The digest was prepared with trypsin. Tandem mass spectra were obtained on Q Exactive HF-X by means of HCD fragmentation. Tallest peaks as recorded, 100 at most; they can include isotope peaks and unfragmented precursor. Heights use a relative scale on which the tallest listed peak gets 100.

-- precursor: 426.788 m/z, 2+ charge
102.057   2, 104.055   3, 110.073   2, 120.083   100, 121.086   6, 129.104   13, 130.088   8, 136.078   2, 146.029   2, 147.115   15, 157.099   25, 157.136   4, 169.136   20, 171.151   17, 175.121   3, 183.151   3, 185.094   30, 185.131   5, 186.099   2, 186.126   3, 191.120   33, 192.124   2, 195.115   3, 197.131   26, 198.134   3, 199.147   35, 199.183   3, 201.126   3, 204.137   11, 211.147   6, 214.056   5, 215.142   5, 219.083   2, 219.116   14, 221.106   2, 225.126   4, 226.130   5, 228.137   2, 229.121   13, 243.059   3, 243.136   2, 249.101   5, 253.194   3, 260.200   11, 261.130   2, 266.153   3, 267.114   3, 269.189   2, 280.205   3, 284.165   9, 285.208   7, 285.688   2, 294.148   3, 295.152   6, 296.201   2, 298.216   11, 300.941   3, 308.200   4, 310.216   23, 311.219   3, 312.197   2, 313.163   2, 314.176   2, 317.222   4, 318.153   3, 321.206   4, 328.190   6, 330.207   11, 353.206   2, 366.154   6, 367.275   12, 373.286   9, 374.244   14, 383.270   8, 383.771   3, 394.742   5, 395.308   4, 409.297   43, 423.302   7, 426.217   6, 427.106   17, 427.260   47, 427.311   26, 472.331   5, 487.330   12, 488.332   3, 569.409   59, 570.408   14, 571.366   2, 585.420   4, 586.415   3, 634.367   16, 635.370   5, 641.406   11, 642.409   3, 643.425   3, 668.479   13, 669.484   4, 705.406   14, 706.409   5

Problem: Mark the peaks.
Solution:
129.104	y1-H2O+
130.088	y1-NH3+
147.115	y1+
157.099	a2+
185.094	b2+
186.099	b2+ isotope
260.200	y2+
266.153	b3-H2O+
284.165	b3+
285.208	y5++
296.201	internal VPV
310.216	internal PVI
311.219	internal PVI isotope
373.286	y3+
383.270	y7++
383.771	y7++ isotope
423.302	internal PVII
569.409	y5+
570.408	y5+ isotope
668.479	y6+
669.484	y6+ isotope

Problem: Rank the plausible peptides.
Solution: {"SPVPVIIK": "99%"}
Another precursor seems to contribute: FAM[+15.9949]IGLGK/2 at m/z 426.74, with y2+ 204.137, b2+ 219.116, y3+ 317.222, b3+ 366.154, y4+ 374.244, y5+ 487.330, y6+ 634.367, y7+ 705.406